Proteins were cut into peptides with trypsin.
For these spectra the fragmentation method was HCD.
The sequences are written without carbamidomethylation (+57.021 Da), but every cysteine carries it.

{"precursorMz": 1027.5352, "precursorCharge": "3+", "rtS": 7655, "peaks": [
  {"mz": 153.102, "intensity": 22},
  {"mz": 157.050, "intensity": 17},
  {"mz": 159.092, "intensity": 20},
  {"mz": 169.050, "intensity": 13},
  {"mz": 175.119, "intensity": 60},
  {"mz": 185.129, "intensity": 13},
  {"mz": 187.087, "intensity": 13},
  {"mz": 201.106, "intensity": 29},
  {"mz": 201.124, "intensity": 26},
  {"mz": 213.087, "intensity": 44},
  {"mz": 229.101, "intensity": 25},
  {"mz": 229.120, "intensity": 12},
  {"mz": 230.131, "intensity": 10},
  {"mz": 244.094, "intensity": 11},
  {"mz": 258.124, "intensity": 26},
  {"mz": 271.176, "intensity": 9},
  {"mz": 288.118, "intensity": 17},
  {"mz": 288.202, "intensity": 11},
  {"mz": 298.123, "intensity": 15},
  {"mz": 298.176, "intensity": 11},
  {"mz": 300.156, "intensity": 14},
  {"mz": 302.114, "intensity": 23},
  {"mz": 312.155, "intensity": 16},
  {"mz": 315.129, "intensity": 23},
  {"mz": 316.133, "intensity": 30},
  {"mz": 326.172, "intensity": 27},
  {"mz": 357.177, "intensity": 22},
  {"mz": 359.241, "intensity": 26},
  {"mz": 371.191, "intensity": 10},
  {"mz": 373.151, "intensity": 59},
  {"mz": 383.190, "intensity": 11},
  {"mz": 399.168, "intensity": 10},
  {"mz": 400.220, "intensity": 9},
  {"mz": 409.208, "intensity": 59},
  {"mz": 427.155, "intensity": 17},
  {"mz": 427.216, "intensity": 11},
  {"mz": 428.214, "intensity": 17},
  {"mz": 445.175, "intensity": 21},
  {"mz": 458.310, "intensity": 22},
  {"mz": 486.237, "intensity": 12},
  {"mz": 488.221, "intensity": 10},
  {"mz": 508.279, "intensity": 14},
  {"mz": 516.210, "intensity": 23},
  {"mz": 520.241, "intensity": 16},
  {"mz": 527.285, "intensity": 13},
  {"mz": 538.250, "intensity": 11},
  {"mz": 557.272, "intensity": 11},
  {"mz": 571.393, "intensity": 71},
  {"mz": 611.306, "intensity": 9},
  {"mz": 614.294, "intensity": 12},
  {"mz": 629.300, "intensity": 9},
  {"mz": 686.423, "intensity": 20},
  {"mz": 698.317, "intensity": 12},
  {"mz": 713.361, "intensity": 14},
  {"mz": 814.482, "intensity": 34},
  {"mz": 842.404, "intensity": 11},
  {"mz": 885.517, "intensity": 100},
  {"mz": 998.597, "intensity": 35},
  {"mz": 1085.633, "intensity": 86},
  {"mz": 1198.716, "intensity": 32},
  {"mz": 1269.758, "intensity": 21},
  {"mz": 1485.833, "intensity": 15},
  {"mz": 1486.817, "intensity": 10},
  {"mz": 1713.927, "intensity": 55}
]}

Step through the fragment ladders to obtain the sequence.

The precursor m/z of 1027.5352 at charge 3+ translates to a neutral mass of 3079.584 Da.

Reading from the C-terminal end, the y series starts at water plus a proton (19.018):
y1 175.119: +156.101 = R
y2 288.202: +113.083 = L/I
y3 359.241: +71.039 = A
y4 458.310: +99.069 = V
y5 571.393: +113.083 = L/I
y6 686.423: +115.030 = D
y7 814.482: +128.059 = Q
y8 885.517: +71.035 = A
y9 998.597: +113.080 = L/I
y10 1085.633: +87.036 = S
y11 1198.716: +113.083 = L/I
y12 1269.758: +71.042 = A
y14 1485.833: +216.075 = possibly D + T, or E + S (order not shown)
y16 1713.927: +228.094 = possibly D + L/I, or E + V, or M + P, or N + N (order not shown)
From the end of the y ladder to the whole peptide (MH+): 1366.66 = a stretch of undetermined residues

Starting from a proton (1.007), the b series reads from the N-terminus:
b2 258.124: +257.117 = possibly A + W, or E + Q (order not shown)
b3 373.151: +115.027 = D
b4 486.237: +113.086 = L/I
b5 557.272: +71.035 = A
b6 614.294: +57.022 = G
b7 713.361: +99.067 = V
b8 842.404: +129.043 = E

Given the precursor mass, the b ion at 842.404 and the y ion at 1713.927 break bonds that are 525.27 apart: a stretch of undetermined residues

Reading, N- to C-terminus: <gap 257.117>DLAGVE<gap 525.27><gap 228.094><gap 216.075>ALSLAQDLVALR (unresolved stretches are given as masses). L = Leu or Ile.

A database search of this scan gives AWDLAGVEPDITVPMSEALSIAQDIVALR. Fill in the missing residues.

257.117 = AW (calculated 257.116)
525.27 = PDITV (calculated 525.280)
228.094 = PM (calculated 228.093)
216.075 = SE (calculated 216.075)
Total: 3079.590 Da calculated, 3079.584 Da from the precursor.

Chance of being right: 99%
Peak assignments: 885.517 [y8] | 1085.633 [y10] | 571.393 [y5] | 175.119 [y1] | 373.151 [b3] | 1713.927 [y16] | 213.087 [internal-PD] | 998.597 [y9] | 814.482 [y7] | 1198.716 [y11] | 316.133 [internal-PMS] | 201.106 [internal-PM-CO] | 326.172 [internal-VEP] | 201.124 [internal-TV] | 359.241 [y3] | 258.124 [b2] | 229.101 [internal-PM] | 516.210 [internal-PMSEA] | 315.129 [internal-AQD] | 302.114 [internal-WD] | 357.177 [internal-QDI] | 458.310 [y4] | 1269.758 [y12] | 445.175 [internal-PMSE] | 159.092 [immonium W] | 686.423 [y6] | 428.214 [internal-IAQD] | 288.118 [internal-SEA] | 298.123 [internal-PMS-H2O] | 1485.833 [y14] | 713.361 [b7] | 300.156 [internal-DLA] | 185.129 [internal-LA] | 614.294 [b6] | 486.237 [b4] | 229.120 [internal-DL] | 288.202 [y2] | 557.272 [b5] | 383.190 [internal-GVEP] | 298.176 [internal-TVP] | 427.216 [internal-PDIT] | 842.404 [b8] | 244.094 [internal-QD] | 230.131 [a2] | 629.300 [internal-PMSEAL] | 271.176 [y2-NH3] | 400.220 [internal-SIAQ]